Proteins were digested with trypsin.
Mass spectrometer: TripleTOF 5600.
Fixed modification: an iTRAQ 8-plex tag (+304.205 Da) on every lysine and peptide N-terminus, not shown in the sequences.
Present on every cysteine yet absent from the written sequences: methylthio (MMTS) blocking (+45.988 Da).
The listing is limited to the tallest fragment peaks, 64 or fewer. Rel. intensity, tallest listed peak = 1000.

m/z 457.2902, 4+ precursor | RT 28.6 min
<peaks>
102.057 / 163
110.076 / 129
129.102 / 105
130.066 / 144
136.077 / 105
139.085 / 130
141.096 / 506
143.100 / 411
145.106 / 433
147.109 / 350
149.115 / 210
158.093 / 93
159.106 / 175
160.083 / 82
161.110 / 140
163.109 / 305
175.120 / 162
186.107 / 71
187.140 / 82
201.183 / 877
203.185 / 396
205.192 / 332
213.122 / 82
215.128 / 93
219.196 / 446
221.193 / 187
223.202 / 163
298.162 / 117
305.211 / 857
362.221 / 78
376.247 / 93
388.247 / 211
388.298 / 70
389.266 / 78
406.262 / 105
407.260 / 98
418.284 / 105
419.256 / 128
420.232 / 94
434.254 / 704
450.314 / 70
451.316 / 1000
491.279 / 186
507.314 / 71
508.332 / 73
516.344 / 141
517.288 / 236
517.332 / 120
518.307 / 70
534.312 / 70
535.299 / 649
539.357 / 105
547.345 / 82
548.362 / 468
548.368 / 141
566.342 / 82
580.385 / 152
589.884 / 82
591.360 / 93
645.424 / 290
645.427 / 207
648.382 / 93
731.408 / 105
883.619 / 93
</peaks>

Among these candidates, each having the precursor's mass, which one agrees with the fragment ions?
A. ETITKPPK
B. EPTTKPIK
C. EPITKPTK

Answer: A
Matched b and y ions: 9 for A, 2 for B and 2 for C.

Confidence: almost certain
Interpreted peaks: 305.211 [whole tag] | 406.262 [a1] | 434.254 [b1] | 451.316 [y1] | 507.314 [a2] | 517.288 [b2-18] | 535.299 [b2] | 539.357 [y4^2] | 548.368 [y2] | 589.884 [y5^2] | 591.360 [b5^2] | 645.424 [y3] | 648.382 [b3] | 731.408 [b4-18]